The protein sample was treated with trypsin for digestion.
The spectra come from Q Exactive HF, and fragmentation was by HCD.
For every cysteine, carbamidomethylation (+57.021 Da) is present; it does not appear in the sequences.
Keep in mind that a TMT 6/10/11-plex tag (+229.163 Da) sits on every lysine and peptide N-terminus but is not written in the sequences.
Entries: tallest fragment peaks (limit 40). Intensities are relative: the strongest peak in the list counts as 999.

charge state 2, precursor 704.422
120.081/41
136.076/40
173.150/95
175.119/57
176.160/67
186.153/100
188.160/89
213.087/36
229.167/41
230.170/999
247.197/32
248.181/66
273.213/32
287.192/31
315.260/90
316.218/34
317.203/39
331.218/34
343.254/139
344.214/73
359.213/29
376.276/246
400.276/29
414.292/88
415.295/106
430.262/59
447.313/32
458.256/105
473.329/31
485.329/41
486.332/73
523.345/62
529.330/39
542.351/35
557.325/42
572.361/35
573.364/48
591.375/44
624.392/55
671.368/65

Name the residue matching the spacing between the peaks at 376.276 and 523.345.
The two peaks differ by 147.069; this matches phenylalanine (F), residue mass 147.068.

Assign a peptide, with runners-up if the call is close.
* NNVNLTFK, probability 0.99

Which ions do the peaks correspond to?
120.081: immonium F; 230.170: tag ion; 316.218: a1; 344.214: b1; 376.276: y1; 430.262: a2; 458.256: b2; 523.345: y2; 529.330: a3; 557.325: b3; 624.392: y3; 671.368: b4